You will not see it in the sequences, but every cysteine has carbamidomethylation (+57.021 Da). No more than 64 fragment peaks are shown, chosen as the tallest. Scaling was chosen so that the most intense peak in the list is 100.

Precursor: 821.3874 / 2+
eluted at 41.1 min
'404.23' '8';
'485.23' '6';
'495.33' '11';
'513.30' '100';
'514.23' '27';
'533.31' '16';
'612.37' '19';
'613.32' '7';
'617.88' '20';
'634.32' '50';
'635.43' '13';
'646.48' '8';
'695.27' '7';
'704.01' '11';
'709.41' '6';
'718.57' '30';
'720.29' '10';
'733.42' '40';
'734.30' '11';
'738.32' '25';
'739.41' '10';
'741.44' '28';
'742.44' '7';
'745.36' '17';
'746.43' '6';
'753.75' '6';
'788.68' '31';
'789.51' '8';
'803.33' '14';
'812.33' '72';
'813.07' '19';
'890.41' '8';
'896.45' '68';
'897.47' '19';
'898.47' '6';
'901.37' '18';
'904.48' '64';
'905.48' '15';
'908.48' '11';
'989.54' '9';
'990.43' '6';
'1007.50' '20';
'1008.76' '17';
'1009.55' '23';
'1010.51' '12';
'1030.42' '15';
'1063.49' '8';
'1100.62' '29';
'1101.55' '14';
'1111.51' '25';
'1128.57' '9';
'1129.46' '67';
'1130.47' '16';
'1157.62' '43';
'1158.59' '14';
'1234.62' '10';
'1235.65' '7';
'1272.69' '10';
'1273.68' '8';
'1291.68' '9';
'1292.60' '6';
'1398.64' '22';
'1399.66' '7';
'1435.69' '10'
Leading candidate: YADGPQLYVTEQTR as its M+1 isotope, probable
PTMs: none; Formula: C72H109N19O25; Theoretical neutral mass: 1639.7842 Da; Share of listed intensity explained: 37%; Cleavages seen: 9 of 13; Taxon: Mus musculus; Observed mass: 1640.760 Da (M+1 peak)
Fragment ions:
404.23: y3
533.31: y4
634.32: y5
733.42: y6
896.45: y7
1009.55: y8
1234.62: y10
617.88: y10++
1291.68: y11
646.48: y11++
704.01: y12++
745.36: b7
908.48: b8
1007.50: b9
890.41: b8-H2O
989.54: b9-H2O
812.33: precursor-H2O++
635.43: y5 iso1
734.30: y6 iso1
746.43: b7 iso1
897.47: y7 iso1
1010.51: y8 iso1
1235.65: y10 iso1
1292.60: y11 iso1

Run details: Sample origin: Mus musculus. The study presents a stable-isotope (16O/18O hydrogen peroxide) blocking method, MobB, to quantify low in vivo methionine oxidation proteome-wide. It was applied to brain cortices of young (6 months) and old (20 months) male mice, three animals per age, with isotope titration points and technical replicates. Conditions of this sample: strain: C57BL/6; material: brain cortex. Protease for the digest: trypsin. Instrument: Orbitrap Fusion Lumos, CID. MS2 resolution: low (0.5 m/z tolerance).